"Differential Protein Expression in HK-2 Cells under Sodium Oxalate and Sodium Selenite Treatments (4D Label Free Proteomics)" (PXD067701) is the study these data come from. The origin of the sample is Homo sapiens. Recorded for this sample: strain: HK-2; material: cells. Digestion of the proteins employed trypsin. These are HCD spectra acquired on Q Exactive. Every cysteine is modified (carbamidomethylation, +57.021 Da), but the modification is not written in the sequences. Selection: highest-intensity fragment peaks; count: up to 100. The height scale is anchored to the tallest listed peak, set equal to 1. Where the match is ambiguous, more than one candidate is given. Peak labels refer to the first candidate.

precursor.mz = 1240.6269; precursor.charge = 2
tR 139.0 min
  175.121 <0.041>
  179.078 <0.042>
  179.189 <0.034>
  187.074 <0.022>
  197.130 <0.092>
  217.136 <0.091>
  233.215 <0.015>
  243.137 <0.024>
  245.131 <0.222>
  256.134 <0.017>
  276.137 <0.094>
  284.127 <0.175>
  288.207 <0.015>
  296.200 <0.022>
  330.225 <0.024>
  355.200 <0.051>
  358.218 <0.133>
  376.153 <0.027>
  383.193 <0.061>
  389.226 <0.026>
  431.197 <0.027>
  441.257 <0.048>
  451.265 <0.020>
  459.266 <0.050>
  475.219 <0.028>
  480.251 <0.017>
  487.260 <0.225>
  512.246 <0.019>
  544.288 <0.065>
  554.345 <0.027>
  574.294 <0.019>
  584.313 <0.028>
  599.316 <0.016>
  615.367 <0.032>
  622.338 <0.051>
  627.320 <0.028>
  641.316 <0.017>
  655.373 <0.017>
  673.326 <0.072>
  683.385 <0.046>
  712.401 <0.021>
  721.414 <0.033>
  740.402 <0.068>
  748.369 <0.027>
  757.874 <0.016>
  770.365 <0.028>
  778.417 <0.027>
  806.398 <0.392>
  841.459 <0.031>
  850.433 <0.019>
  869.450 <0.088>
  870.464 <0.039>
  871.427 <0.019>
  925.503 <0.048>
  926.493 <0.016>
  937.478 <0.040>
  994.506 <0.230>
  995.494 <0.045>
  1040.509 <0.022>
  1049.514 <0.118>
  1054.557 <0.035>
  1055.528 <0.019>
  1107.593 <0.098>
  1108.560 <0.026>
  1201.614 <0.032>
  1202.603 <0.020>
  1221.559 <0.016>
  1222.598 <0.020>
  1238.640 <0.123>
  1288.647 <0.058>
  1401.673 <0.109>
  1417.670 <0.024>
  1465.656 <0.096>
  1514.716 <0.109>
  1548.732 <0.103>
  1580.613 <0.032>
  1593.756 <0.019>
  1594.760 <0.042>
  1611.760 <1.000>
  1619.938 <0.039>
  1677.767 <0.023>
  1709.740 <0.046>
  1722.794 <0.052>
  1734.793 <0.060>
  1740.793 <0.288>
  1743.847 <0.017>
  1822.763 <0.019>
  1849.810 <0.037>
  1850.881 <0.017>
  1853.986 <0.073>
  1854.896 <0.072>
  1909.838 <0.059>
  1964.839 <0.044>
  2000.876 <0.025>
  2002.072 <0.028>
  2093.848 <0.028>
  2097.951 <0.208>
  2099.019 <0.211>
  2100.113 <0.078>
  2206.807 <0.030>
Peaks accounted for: 175.12 y1 | 187.07 b2 | 197.13 internal PV | 217.14 internal PF-CO | 243.14 internal IE | 245.13 internal PF | 256.13 a3 | 284.13 b3 | 288.21 y2 | 355.20 a4 | 358.22 internal PFI | 383.19 b4 | 441.26 internal PVPF | 480.25 b5 | 487.26 internal PFIE | 584.31 internal PFIEP | 615.37 y5 | 627.32 b6 | 683.39 internal PVPFIE | 740.40 b7 | 757.87 y12++ | 778.42 y6 | 806.40 y13++ | 841.46 a8 | 869.45 b8 | 925.50 y7 | 1040.51 y17-H2O++ | 1049.51 y17++ | 1054.56 y8 | 1201.61 y9 | 1288.65 y10 | 1417.67 y11 | 1514.72 y12 | 1593.76 y13-H2O | 1594.76 y13-NH3 | 1611.76 y13 | 1722.79 y14-H2O
Candidate sequences:
- GEPVPFIEPPESFEFYAQQLR | 0.99
PTMs: none; Formula: C117H166N26O34; Calculated mass: 2479.2060 Da; Explained intensity: 52%; Backbone bonds with an ion: 17 of 20; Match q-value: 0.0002; From protein: Leucine-rich PPR motif-containing protein, mitochondrial (LRPPRC, P42704); Location: 1367-1387; Residues the ladder does not order: G1-E2, A17-Q19